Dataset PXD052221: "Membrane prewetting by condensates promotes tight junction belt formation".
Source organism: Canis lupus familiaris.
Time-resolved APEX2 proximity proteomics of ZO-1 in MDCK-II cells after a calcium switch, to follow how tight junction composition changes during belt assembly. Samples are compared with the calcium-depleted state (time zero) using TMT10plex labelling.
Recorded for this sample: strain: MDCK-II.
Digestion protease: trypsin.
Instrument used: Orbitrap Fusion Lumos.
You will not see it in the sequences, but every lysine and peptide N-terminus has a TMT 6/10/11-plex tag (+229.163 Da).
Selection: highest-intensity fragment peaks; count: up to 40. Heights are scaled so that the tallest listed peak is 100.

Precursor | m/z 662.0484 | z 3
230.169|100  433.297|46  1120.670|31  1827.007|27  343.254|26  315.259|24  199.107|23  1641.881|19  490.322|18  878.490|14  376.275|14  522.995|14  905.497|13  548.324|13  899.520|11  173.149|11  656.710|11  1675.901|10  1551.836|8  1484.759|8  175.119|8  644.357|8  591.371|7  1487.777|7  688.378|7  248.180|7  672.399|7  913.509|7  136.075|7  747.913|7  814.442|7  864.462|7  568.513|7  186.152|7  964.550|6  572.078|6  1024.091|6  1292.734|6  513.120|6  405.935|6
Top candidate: IFTTGDTNKDGK
Posterior probability: 99%
Also possible: -
Precursor error: -0.6 ppm
Bonds covered: 7 of 11
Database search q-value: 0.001
Residues the ladder does not order: T4-D6, T7-K9
Annotation: cleaved tag at 230.169; y2 at 433.297; y6 at 1120.670; b1 at 343.254; a1 at 315.259; y11 at 1641.881; b2 at 490.322; y1 at 376.275; y3 at 548.324; b10 at 1551.836; NKDG internal at 644.357; b3 at 591.371; y9-H2O^2 at 688.378; y10^2 at 747.913; b6 at 864.462